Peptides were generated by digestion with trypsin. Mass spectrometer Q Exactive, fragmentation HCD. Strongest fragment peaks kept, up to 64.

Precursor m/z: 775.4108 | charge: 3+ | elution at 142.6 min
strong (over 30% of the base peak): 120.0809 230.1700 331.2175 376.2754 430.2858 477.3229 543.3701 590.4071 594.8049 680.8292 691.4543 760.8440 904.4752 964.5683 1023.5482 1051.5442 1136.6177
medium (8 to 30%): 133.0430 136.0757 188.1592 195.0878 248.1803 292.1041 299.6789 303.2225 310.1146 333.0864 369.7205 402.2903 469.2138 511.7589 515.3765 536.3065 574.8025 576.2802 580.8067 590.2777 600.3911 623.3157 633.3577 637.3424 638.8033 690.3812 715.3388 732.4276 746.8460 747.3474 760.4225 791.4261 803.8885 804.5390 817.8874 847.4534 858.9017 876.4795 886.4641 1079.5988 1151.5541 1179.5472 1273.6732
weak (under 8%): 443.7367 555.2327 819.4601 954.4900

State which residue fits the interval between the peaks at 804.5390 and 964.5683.
Subtraction gives 160.0293, which matches the residue mass of cysteine (C) with carbamidomethylation (160.0306).

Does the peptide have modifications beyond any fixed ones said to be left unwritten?
Yes, the peptide has a TMT 6/10/11-plex tag on the N-terminus, carbamidomethylation on C5, carbamidomethylation on C12 and a TMT 6/10/11-plex tag on K17.

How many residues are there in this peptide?
The peptide is 17 residues long.

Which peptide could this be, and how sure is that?
- (+229.16)-TVIGC(+57.02)SGFHGDC(+57.02)LTLTK(+229.16) (0.99)

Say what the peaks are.
1051.5442 (b8+); 477.3229 (y2+); 904.4752 (b7+); 230.1700 (cleaved tag); 691.4543 (y4+); 376.2754 (y1+); 430.2858 (b2+); 590.4071 (y3+); 1136.6177 (y8+); 1023.5482 (a8+); 543.3701 (b3+); 680.8292 (b11++); 120.0809 (immonium F); 331.2175 (b1+); 760.8440 (b12++); 964.5683 (y6+); 594.8049 (b9++); 600.3911 (b4+); 804.5390 (y5+); 760.4225 (b5+); 847.4534 (b6+); 1079.5988 (y7+); 310.1146 (internal HGD); 858.9017 (b14-H2O++); 623.3157 (b10++); 732.4276 (a5+); 637.3424 (y9++); 195.0878 (internal HG); 886.4641 (b7-H2O+); 303.2225 (a1+); 402.2903 (a2+); 133.0430 (immonium C(cam)); 1273.6732 (y9+); 333.0864 (internal GDC(+57.02)); 515.3765 (a3+); 876.4795 (a7+); 819.4601 (a6+)

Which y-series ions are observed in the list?
y1, y2, y3, y4, y5, y6, y7, y8 and y9.

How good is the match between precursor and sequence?
Since the calculated m/z is 775.4096, the error works out to +1.5 ppm.